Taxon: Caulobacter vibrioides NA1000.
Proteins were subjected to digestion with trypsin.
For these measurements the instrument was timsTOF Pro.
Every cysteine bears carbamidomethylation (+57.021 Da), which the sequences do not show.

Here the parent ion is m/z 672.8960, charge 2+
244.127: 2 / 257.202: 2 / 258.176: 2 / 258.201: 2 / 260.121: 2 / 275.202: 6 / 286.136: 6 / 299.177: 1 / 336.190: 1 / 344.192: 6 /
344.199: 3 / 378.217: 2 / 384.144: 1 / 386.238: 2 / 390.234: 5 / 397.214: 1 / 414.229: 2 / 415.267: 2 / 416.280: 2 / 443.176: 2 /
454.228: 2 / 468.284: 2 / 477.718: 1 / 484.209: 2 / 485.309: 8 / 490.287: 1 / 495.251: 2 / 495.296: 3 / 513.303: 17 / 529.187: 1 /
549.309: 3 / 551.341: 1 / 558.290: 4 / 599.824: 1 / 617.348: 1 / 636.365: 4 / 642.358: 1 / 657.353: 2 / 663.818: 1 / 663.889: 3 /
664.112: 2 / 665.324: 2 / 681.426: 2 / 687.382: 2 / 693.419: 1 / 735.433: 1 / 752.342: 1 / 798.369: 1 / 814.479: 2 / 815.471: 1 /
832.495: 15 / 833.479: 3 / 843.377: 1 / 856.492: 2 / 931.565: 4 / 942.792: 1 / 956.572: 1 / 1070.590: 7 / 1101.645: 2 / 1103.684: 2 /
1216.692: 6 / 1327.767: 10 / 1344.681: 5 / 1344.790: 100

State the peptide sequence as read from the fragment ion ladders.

At charge 2+, a precursor m/z of 672.8960 gives a neutral mass of 1343.777 Da.

Here is the y series, read from the C-terminus and starting from water plus a proton (19.018):
y(n) 390.234: +371.216 = an unassigned stretch
y(n) 636.365: +246.131 = perhaps F + V (order unknown)
y(n) 735.433: +99.068 = V
y(n) 832.495: +97.062 = P
y(n) 931.565: +99.070 = V
y(n) 1216.692: +285.127 = perhaps E + R (order unknown)
Between the last y ion and the whole peptide (MH+): 128.09 = K

b series | from N-terminus | start H+ (1.007):
b2 244.127: +243.120 = perhaps D + K, or G + W, or R + S (order unknown)
b4 414.229: +170.102 = perhaps A + V, or G + L/I (order unknown)
b5 513.303: +99.074 = V
b(n) 856.492: +343.189 = an unassigned stretch
b(n) 1070.590: +214.098 = perhaps D + V (order unknown)
From the last b ion to the whole peptide (MH+ - H2O): 256.18 = tentatively K + K

Given the precursor mass, the b ion at 244.127 and the y ion at 1216.692 break bonds that are 115.03 apart: D
Given the precursor mass, the b ion at 856.492 and the y ion at 636.365 break bonds that are 147.07 apart: F
Given the precursor mass, the b ion at 856.492 and the y ion at 390.234 break bonds that are 99.07 apart: V
Given the precursor mass, the b ion at 1070.590 and the y ion at 390.234 break bonds that are 115.03 apart: D

The steps fix KD{170.102}VPVFVD{256.18}, where a mass stands for residues that they leave open.

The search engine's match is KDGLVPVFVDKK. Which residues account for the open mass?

GL accounts for the 170.102 gap (calc. 170.106).
KK accounts for the 256.18 gap (calc. 256.190).
Whole peptide: calculated 1343.781 Da, measured 1343.777.

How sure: 99%
Ion assignments: {"390.23": "y3", "636.37": "y5", "735.43": "y6", "832.50": "y7", "931.57": "y8", "1101.65": "y10", "551.34": "y10²⁺", "1216.69": "y11", "244.13": "b2", "414.23": "b4", "513.30": "b5", "856.49": "b8", "1070.59": "b10", "814.48": "y7-H2O", "815.47": "y7-NH3", "397.21": "b4-NH3", "495.30": "b5-H2O", "386.24": "a4", "485.31": "a5", "663.89": "parent-H2O²⁺", "1344.79": "parent", "344.20": "internal PVF", "558.29": "internal PVFVD"}